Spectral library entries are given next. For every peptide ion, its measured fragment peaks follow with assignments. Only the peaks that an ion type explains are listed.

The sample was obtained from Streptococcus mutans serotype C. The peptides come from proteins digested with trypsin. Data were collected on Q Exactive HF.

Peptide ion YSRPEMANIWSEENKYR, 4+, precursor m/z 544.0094
- m/z:159.091; height:69; label:Imm-W
- m/z:175.119; height:45; label:y1
- m/z:223.110; height:7; label:a2
- m/z:407.203; height:9; label:b3
- m/z:418.188; height:7; label:b7^2
- m/z:463.223; height:27; label:y7^2
- m/z:547.749; height:10; label:y8-17^2
- m/z:556.263; height:31; label:y8^2
- m/z:580.320; height:24; label:y4
- m/z:633.298; height:56; label:b5
- m/z:709.359; height:20; label:y5
- m/z:736.350; height:7; label:a6
- m/z:764.336; height:38; label:b6
- m/z:807.377; height:20; label:a7
- m/z:835.371; height:22; label:b7
- m/z:838.407; height:32; label:y6
- m/z:907.436; height:10; label:y7-18
- m/z:921.425; height:7; label:a8
- m/z:925.438; height:100; label:y7
- m/z:949.412; height:41; label:b8
- m/z:1111.517; height:41; label:y8
Reliability: very high

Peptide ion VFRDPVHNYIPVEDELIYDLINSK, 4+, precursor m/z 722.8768
- m/z:199.181; height:9; label:internal LI-28
- m/z:201.123; height:2; label:internal VE-28
- m/z:216.134; height:2; label:y2-18
- m/z:227.067; height:7; label:internal ED-18
- m/z:227.175; height:2; label:internal LI
- m/z:229.119; height:6; label:internal VE
- m/z:234.145; height:14; label:y2
- m/z:243.135; height:2; label:internal EL
- m/z:245.077; height:13; label:internal ED
- m/z:249.161; height:7; label:internal YI-28
- m/z:277.155; height:2; label:internal YI
- m/z:279.098; height:7; label:internal YD
- m/z:315.167; height:2; label:internal INS
- m/z:326.170; height:16; label:internal PVE
- m/z:330.178; height:2; label:y3-18
- m/z:331.161; height:11; label:y3-17
- m/z:341.220; height:2; label:internal LIN
- m/z:342.202; height:2; label:internal DLI
- m/z:348.187; height:37; label:y3
- m/z:392.180; height:21; label:internal IYD
- m/z:426.228; height:3; label:b7^2
- m/z:441.197; height:41; label:internal PVED
- m/z:461.271; height:21; label:y4
- m/z:483.250; height:20; label:b8^2
- m/z:505.265; height:8; label:internal LIYD
- m/z:518.273; height:18; label:b4
- m/z:557.326; height:2; label:y5-17
- m/z:564.782; height:38; label:b9^2
- m/z:570.239; height:30; label:internal PVEDE
- m/z:574.356; height:24; label:y5
- m/z:621.324; height:39; label:b10^2
- m/z:669.851; height:8; label:b11^2
- m/z:672.353; height:2; label:y6-17
- m/z:683.321; height:13; label:internal PVEDEL
- m/z:686.395; height:2; label:a6
- m/z:689.382; height:42; label:y6
- m/z:714.392; height:9; label:b6
- m/z:719.386; height:12; label:b12^2
- m/z:783.903; height:6; label:b13^2
- m/z:834.427; height:3; label:b7-17
- m/z:835.412; height:6; label:y7-17
- m/z:841.418; height:21; label:b14^2
- m/z:851.452; height:13; label:b7
- m/z:852.446; height:98; label:y7
- m/z:905.938; height:37; label:b15^2
- m/z:962.477; height:7; label:b16^2
- m/z:965.524; height:34; label:y8
- m/z:1078.608; height:5; label:y9
- m/z:1128.550; height:13; label:b9
- m/z:1213.640; height:18; label:a10
- m/z:1224.605; height:2; label:b10-17
- m/z:1241.641; height:100; label:b10
Reliability: very high

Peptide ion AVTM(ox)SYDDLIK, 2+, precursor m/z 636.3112
- m/z:104.053; height:9; label:Imm-M
- m/z:129.102; height:100; label:y1-18
- m/z:130.086; height:42; label:y1-17
- m/z:136.076; height:13; label:Imm-Y
- m/z:143.118; height:61; label:a2
- m/z:147.112; height:43; label:y1
- m/z:171.113; height:27; label:b2
- m/z:173.128; height:10; label:internal VT-28
- m/z:183.112; height:10; label:internal VT-18
- m/z:201.123; height:39; label:internal VT
- m/z:249.092; height:13; label:internal TM(ox)
- m/z:603.334; height:8; label:y5
- m/z:766.390; height:12; label:y6
- m/z:853.428; height:68; label:y7
- m/z:1000.457; height:11; label:y8
- m/z:1101.495; height:10; label:y9
Reliability: very high

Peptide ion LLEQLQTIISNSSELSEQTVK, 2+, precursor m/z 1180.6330
- m/z:187.143; height:10; label:internal TI-28
- m/z:199.181; height:23; label:a2
- m/z:215.138; height:9; label:internal TI
- m/z:227.175; height:32; label:b2
- m/z:240.097; height:11; label:internal EQ-18
- m/z:242.151; height:20; label:internal QL
- m/z:243.133; height:5; label:internal LE
- m/z:258.108; height:20; label:internal EQ
- m/z:347.228; height:7; label:y3
- m/z:353.181; height:23; label:internal LEQ-18
- m/z:356.218; height:18; label:b3
- m/z:370.208; height:7; label:internal QLQ
- m/z:371.193; height:29; label:internal LEQ
- m/z:456.280; height:7; label:a4
- m/z:475.287; height:11; label:y4
- m/z:484.276; height:35; label:b4
- m/z:597.359; height:27; label:b5
- m/z:604.336; height:11; label:y5
- m/z:691.358; height:35; label:y6
- m/z:804.441; height:27; label:y7
- m/z:808.455; height:11; label:b7-18
- m/z:826.463; height:10; label:b7
- m/z:921.534; height:10; label:b8-18
- m/z:1020.527; height:8; label:y9
- m/z:1308.628; height:91; label:y12
- m/z:1421.709; height:100; label:y13
- m/z:1534.780; height:28; label:y14
- m/z:1635.833; height:41; label:y15
- m/z:1763.881; height:24; label:y16
Reliability: very high

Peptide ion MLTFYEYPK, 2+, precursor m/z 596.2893
- m/z:84.045; height:16; label:Imm-E-18
- m/z:84.081; height:19; label:Imm-K-17
- m/z:86.097; height:72; label:Imm-L/I
- m/z:104.053; height:40; label:Imm-M
- m/z:120.081; height:32; label:Imm-F
- m/z:129.102; height:27; label:y1-18
- m/z:130.085; height:6; label:y1-17
- m/z:136.076; height:28; label:Imm-Y
- m/z:147.113; height:7; label:y1
- m/z:217.136; height:100; label:a2
- m/z:221.129; height:16; label:internal TF-28
- m/z:226.154; height:6; label:y2-18
- m/z:244.165; height:49; label:y2
- m/z:245.131; height:19; label:b2
- m/z:249.123; height:6; label:internal TF
- m/z:293.113; height:8; label:internal YE
- m/z:346.180; height:5; label:b3
- m/z:407.227; height:18; label:y3
- m/z:440.179; height:5; label:internal FYE
- m/z:541.229; height:6; label:internal TFYE
- m/z:699.330; height:22; label:y5
- m/z:846.406; height:14; label:y6
- m/z:947.443; height:31; label:y7
Reliability: very high